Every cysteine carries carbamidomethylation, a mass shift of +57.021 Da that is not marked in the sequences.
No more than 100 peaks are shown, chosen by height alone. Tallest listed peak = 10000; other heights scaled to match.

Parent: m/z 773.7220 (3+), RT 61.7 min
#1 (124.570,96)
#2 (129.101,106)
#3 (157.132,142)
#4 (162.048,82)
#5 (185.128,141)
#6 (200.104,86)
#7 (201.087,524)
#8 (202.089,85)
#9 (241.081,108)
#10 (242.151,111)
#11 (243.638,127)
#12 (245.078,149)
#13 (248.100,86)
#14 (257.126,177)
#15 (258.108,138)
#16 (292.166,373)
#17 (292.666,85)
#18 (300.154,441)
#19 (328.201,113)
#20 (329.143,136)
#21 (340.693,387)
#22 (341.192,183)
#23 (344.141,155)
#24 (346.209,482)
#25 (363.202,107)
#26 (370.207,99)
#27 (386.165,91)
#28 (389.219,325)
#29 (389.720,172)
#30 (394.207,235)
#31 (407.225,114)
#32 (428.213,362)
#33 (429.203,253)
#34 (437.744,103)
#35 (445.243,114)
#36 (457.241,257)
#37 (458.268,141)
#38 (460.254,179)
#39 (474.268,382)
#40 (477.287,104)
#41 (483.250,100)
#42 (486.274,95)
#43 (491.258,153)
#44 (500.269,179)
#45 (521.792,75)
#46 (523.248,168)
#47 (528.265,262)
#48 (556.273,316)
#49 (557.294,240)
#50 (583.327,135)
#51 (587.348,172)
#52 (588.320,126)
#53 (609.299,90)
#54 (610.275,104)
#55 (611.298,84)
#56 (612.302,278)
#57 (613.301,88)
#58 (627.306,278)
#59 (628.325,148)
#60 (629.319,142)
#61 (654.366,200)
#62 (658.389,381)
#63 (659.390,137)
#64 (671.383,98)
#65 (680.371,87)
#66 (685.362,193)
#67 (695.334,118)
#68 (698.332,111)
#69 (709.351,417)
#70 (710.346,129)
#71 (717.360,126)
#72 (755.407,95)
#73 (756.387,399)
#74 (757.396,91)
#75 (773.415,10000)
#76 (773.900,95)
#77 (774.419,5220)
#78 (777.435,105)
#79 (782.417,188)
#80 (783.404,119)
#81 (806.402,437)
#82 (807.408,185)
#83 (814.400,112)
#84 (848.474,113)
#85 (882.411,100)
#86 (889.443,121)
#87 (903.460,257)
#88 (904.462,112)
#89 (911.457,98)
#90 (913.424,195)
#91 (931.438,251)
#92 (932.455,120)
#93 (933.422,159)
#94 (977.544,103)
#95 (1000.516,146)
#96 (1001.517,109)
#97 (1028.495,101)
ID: ALDEVTSSQPPPPPPPPPPAQEA, probability 99%
Theoretical neutral mass: 2318.1430 Da
Mass error: +0.5 ppm
Share of listed intensity explained: 21%
Cleavages seen: 12 of 22
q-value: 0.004
Protein match: Drebrin (Dbn1, Q07266)
Location: 401-423
Cleavage: one end was not made by the enzyme
What each peak is:
  201.09 y_2-H2O
  300.15 b_3
  806.40 y_8
  709.35 y_7
  292.17 internal PPP
  389.22 internal PPPP
  612.30 y_6
  528.27 b_5
  903.46 y_9
  429.20 b_4
  931.44 b_9
  394.21 internal PPAQ
  913.42 b_9-H2O
  807.41 y_8 13C
  500.27 a_5
  460.25 internal PPPPA
  523.25 internal PPAQE
  1000.52 y_10
  629.32 b_6
  157.13 a_2
  185.13 b_2
  329.14 y_3-H2O
  583.33 internal PPPPPP
  904.46 y_9 13C
  698.33 b_7-H2O
  1001.52 y_10 13C
  363.20 internal PPPA
  1028.50 b_10
  486.27 internal PPPPP
  613.30 y_6 13C
  202.09 y_2-H2O 13C
  611.30 b_6-H2O

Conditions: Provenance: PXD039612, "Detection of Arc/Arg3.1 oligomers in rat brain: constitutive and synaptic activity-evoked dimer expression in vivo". Source species: Rattus norvegicus. Protease for the digest: trypsin. Mass spectrometer Orbitrap Exploris 480, fragmentation HCD.